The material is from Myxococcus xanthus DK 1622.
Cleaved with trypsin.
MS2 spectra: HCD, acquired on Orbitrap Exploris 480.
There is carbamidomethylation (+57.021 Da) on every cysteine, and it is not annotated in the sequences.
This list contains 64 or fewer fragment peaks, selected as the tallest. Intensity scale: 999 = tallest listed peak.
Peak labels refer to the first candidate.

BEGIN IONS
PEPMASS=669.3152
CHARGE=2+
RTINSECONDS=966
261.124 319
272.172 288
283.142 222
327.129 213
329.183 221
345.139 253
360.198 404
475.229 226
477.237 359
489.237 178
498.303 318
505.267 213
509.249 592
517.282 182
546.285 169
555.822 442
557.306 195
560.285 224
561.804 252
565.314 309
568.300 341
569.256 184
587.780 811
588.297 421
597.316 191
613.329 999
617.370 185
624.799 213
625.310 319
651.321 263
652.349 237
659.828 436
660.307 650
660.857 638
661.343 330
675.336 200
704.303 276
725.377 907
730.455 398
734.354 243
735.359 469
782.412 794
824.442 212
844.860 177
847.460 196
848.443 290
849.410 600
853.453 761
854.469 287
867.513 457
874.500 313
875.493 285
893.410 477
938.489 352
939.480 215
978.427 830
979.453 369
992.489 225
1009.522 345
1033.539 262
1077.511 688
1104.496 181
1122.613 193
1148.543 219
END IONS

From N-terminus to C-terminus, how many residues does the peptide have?
Residue count: 13.

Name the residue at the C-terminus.
K, that is, lysine.

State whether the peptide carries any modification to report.
No.

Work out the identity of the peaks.
477.237 = y5 | 849.410 = y9 | 978.427 = y10 +E | 1077.511 = y11 +V | 587.780 = y12(2+) +P | 261.124 = b2 +YP | 360.198 = b3 +V | 489.237 = b4 +E | 1104.496 = b11 | 660.307 = parent-18(2+)

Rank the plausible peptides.
YPVEGSLDGGESK
Est. probability: 0.99
Also possible: none found

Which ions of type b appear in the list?
b2, b3, b4 and b11.

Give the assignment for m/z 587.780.
m/z: 587.780 | Ion: y12(2+) | Description: the last 12 residues (PVEGSLDGGESK), charge 2+

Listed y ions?
y5, y9, y10, y11 and y12.

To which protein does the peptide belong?
Suppressor of fused-like domain-containing protein (MXAN_0315, Q1DFH8), residues 147 to 159.